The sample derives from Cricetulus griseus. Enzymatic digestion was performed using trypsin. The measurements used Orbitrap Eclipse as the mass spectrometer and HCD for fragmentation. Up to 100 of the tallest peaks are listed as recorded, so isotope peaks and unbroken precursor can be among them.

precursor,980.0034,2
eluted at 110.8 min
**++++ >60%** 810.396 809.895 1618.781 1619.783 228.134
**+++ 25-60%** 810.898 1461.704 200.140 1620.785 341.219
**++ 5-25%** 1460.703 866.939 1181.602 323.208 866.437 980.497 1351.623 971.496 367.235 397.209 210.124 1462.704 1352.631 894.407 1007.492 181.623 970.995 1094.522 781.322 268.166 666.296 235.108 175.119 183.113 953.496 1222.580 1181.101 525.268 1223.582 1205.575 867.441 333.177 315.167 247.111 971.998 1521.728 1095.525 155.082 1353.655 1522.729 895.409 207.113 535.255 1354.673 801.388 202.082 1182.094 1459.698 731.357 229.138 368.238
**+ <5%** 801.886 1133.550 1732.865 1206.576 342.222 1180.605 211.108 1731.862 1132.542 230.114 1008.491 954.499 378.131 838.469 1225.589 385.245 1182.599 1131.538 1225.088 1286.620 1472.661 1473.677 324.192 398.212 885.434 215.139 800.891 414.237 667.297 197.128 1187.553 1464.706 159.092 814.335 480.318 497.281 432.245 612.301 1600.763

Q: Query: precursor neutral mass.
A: From (m/z − 1.00728) × 2 we get 1957.992 Da.

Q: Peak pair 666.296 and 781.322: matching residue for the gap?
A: The two peaks differ by 115.026; this matches aspartate (D), residue mass 115.027.

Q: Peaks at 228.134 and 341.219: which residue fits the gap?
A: A gap of 113.085 fits leucine or isoleucine (L/I), residue mass 113.084.

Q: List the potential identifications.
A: QVIPGLEQSLLDMCVGEK
Confidence: confident

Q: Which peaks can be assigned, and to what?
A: 333.177 y3+ | 432.245 y4+ | 535.255 y5+ | 666.296 y6+ | 781.322 y7+ | 894.407 y8+ | 1007.492 y9+ | 1094.522 y10+ | 1222.580 y11+ | 1351.623 y12+ | 1464.706 y13+ | 1521.728 y14+ | 1618.781 y15+ | 809.895 y15++ | 1731.862 y16+ | 866.437 y16++ | 228.134 b2+ | 341.219 b3+ | 315.167 y3-H2O+ | 414.237 y4-H2O+ | 1600.763 y15-H2O+ | 800.891 y15-H2O++ | 801.388 y15-NH3++ | 210.124 b2-H2O+ | 211.108 b2-NH3+ | 323.208 b3-H2O+ | 324.192 b3-NH3+ | 200.140 a2+ | 970.995 prec-H2O++ | 155.082 int(PG) | 268.166 int(IPG) | 367.235 int(VIPG) | 397.209 int(PGLE) | 525.268 int(PGLEQ) | 612.301 int(PGLEQS) | 229.138 b2+ 13C | 342.222 b3+ 13C | 368.238 int(VIPG) 13C | 398.212 int(PGLE) 13C | 667.297 y6+ 13C | 801.886 y15-NH3++ 13C | 810.396 y15++ 13C | 810.898 y15++ 13C2 | 866.939 y16++ 13C | 867.441 y16++ 13C2 | 895.409 y8+ 13C | 971.496 prec-H2O++ 13C | 971.998 prec-H2O++ 13C2 | 1008.491 y9+ 13C | 1095.525 y10+ 13C | 1223.582 y11+ 13C | 1352.631 y12+ 13C | 1522.729 y14+ 13C | 1619.783 y15+ 13C | 1620.785 y15+ 13C2 | 1732.865 y16+ 13C

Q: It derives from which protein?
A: peptidylprolyl isomerase (Fkbp11, A0A9J7FAH4), residues 91 to 108.

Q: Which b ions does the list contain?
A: b2 and b3.

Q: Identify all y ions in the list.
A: y3, y4, y5, y6, y7, y8, y9, y10, y11, y12, y13, y14, y15 and y16.

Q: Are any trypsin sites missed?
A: There are none.